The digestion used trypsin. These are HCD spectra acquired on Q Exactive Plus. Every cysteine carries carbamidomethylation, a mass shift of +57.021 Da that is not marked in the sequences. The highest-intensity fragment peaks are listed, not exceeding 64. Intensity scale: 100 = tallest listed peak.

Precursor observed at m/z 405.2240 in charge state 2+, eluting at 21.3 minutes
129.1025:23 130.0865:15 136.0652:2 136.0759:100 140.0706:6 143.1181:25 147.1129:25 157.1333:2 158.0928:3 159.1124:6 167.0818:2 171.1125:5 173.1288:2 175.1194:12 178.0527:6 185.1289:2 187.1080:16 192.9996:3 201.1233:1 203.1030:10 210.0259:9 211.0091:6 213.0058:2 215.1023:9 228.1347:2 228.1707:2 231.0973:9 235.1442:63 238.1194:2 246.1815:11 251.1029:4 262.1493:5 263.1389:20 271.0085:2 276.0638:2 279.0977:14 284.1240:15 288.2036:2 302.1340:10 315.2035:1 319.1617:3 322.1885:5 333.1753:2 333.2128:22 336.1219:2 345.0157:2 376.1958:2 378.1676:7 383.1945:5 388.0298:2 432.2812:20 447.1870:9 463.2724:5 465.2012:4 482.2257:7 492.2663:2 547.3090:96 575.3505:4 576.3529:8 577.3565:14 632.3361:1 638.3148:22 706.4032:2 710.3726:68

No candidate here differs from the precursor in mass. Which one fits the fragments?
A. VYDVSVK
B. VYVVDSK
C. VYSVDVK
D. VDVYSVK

It's A: VYDVSVK. b and y ions that find a matching peak: 8 for A, 4 for B, 5 for C and 5 for D.

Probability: 0.99
Identified fragments: 147.1129 (y(1)); 246.1815 (y(2)); 333.2128 (y(3)); 432.2812 (y(4)); 547.3090 (y(5)); 710.3726 (y(6)); 263.1389 (b(2)); 378.1676 (b(3)); 129.1025 (y(1)-H2O); 130.0865 (y(1)-NH3); 228.1707 (y(2)-H2O); 315.2035 (y(3)-H2O); 235.1442 (a(2)); 159.1124 (int(VS-CO)); 187.1080 (int(VS)); 215.1023 (int(DV)); 251.1029 (int(YD-CO)); 279.0977 (int(YD)); 284.1240 (int(DVS-H2O)); 302.1340 (int(DVS)); 465.2012 (int(YDVS)); 136.0759 (imm. Y)